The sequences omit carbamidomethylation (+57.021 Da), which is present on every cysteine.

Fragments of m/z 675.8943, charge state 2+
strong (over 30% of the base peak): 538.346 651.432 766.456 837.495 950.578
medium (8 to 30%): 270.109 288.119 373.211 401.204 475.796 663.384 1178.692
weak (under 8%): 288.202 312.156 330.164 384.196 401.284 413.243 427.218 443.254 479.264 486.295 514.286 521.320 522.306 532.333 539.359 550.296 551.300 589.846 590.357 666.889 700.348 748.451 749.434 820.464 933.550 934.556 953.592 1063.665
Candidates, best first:
- ATDILADIHLLR [high, 99%]
Modifications: none
Formula: C60H103N17O18
Theoretical neutral mass: 1349.7667 Da
Bond coverage: 9 of 11
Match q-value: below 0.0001
Neutral mass: 1349.774 Da
Fragment ions: 270.109: b3-H2O; 288.119: b3; 288.202: y2; 312.156: TDI-H2O internal; 330.164: TDI internal; 373.211: a4; 401.204: b4; 401.284: y3; 413.243: DILA internal; 475.796: y8^2; 479.264: DIHL internal; 486.295: a5; 514.286: b5; 521.320: y4-NH3; 532.333: y9^2; 538.346: y4; 589.846: y10^2; 651.432: y5; 666.889: precursor-H2O^2; 700.348: b7; 748.451: y6-H2O; 749.434: y6-NH3; 766.456: y6; 820.464: y7-NH3; 837.495: y7; 933.550: y8-NH3; 950.578: y8; 1063.665: y9; 1178.692: y10

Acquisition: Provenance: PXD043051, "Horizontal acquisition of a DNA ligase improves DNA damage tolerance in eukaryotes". The sample was taken from Adineta vaga. Sample details: material: whole animal soluble protein extract. Digest: trypsin. Spectra from timsTOF Pro.